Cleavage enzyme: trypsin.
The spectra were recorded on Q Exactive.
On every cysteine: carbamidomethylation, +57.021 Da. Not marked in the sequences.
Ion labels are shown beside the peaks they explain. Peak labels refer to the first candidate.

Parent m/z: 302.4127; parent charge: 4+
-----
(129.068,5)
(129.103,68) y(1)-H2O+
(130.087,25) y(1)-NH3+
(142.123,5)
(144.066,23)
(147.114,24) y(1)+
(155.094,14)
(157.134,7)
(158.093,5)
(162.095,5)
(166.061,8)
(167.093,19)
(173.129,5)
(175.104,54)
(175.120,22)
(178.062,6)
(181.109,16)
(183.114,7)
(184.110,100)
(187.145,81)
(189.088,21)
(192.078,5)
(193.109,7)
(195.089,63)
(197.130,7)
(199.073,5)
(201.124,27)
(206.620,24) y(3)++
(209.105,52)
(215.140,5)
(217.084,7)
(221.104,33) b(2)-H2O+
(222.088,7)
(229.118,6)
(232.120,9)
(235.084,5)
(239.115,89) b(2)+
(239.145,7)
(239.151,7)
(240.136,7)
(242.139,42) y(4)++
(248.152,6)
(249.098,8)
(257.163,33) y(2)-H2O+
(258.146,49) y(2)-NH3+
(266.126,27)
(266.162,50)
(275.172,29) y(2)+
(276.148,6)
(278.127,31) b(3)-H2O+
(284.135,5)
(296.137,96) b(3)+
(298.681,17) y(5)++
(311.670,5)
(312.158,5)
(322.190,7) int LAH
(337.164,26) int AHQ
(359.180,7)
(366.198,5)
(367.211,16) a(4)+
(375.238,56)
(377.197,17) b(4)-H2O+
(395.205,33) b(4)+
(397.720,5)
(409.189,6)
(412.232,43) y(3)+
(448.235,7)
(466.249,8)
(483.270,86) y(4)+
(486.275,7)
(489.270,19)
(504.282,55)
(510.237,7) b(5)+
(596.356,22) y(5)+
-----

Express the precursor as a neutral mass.
Take the m/z, subtract 1.00728, multiply what remains by 4, and you get 1205.622 Da.

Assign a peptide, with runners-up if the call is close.
THGVDTLAHQK
Conf.: secure

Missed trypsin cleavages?
Count: 0.